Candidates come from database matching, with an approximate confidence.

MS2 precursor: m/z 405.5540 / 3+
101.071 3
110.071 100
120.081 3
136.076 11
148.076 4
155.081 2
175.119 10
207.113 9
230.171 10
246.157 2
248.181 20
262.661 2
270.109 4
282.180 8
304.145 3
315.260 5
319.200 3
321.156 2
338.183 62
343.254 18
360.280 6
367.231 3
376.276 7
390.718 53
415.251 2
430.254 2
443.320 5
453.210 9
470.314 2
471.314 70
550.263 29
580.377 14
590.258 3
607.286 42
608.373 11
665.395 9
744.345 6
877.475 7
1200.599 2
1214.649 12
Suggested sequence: [TMT6plex]-IQHGPDYR
Conf.: secure, 99%
Runners-up: none close
Modified residues: a TMT 6/10/11-plex tag on the N-terminus
Source protein: Sodium/potassium-transporting ATPase subunit beta-3 (Atp1b3, P97370)
Termini: one end was not made by the enzyme
Peak labels: 101.07 immonium Q, 110.07 immonium H, 136.08 immonium Y, 155.08 int GP, 175.12 y1, 230.17 intact tag, 270.11 int GPD, 304.15 y5^2+, 315.26 a1, 321.16 y2-NH3, 338.18 y2, 343.25 b1, 443.32 a2, 453.21 y3, 471.31 b2, 550.26 y4, 580.38 a3, 590.26 y5-NH3, 607.29 y5, 608.37 b3, 665.40 b4, 744.35 y6, 877.48 b6, 1214.65 p

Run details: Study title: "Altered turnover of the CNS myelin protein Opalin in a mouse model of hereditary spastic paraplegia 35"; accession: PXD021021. The sample was prepared from Mus musculus. Sample conditions: material: brain myelin; mixed conditions: wild type and FA2H knockout at 6, 13 and 17 months. The protein sample was treated with trypsin for digestion. The spectra were recorded on LTQ Orbitrap Velos. Where isotope peaks gave a fragment's charge, it was converted to its singly charged m/z.